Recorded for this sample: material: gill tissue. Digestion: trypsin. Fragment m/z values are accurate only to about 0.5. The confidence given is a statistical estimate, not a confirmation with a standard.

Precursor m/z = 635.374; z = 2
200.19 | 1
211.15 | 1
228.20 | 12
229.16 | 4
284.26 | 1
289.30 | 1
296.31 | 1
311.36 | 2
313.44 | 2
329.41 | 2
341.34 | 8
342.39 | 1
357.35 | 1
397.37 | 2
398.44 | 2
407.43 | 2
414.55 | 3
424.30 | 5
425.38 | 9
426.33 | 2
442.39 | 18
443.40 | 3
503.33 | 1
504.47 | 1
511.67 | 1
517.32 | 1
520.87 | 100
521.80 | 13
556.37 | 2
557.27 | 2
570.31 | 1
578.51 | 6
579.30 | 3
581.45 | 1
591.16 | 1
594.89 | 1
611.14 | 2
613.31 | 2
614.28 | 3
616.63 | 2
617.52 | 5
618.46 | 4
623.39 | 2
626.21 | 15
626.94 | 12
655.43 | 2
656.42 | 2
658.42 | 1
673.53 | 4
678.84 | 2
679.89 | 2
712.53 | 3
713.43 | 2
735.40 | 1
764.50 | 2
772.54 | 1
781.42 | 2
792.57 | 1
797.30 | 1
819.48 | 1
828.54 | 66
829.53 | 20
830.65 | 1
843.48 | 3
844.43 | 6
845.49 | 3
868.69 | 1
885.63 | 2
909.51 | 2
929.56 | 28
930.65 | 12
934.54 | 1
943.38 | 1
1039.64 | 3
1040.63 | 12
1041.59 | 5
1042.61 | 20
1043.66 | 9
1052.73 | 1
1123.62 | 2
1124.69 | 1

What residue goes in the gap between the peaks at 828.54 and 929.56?
Measured gap 101.02 versus residue mass 101.05: a match to threonine (T).

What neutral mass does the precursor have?
By the relation M = (m/z − 1.00728) × 2, M is 1268.733 Da.

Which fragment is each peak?
  828.54 y8
  929.56 y9
  1042.61 y10
  228.20 b2
  341.34 b3
  442.39 b4
  424.30 b4-H2O
  425.38 b4-NH3
  626.21 precursor-H2O++
  426.33 b4-NH3 M+1
  443.40 b4 M+1
  829.53 y8 M+1
  930.65 y9 M+1
  1043.66 y10 M+1

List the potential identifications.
{"INITPLTDIAAK": "99%"}

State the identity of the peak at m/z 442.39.
The peak at m/z 442.39 comes from b4, that is, the first 4 residues (INIT), charge 1+.

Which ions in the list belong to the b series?
b2, b3 and b4.